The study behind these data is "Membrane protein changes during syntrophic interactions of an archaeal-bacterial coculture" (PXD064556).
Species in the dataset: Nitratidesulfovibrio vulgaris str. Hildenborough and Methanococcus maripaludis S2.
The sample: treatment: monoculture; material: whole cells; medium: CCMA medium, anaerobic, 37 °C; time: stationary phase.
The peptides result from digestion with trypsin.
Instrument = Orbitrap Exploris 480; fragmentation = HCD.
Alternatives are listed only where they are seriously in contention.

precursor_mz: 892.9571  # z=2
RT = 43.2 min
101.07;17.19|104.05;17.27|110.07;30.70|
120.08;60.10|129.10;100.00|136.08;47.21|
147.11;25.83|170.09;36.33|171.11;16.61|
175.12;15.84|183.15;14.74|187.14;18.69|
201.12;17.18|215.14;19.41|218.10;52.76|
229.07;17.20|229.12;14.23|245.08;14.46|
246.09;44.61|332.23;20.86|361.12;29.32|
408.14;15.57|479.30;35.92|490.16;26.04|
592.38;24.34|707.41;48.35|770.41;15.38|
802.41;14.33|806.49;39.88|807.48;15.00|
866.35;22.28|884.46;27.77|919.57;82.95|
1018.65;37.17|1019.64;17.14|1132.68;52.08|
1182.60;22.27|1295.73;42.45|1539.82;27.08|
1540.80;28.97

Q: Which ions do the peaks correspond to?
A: [(104.05, "M immonium"), (120.08, "F immonium"), (129.10, "y1-H2O"), (136.08, "Y immonium"), (147.11, "y1"), (201.12, "int. DI-CO"), (218.10, "a2"), (229.07, "b2-NH3"), (229.12, "int. DI"), (245.08, "int. DE"), (246.09, "b2"), (332.23, "y3"), (361.12, "b3"), (408.14, "int. DEY"), (479.30, "y4"), (490.16, "b4"), (592.38, "y5"), (707.41, "y6"), (770.41, "y13++"), (806.49, "y7"), (866.35, "b7"), (919.57, "y8"), (1018.65, "y9"), (1132.68, "y10"), (1295.73, "y11"), (1539.82, "y13")]

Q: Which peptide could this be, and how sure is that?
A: NMDEYNVLVDIFGKK (very high)

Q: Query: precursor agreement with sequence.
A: The error is +10.2 ppm, given a calculated m/z of 892.9480.

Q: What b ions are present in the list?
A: b2, b3, b4 and b7.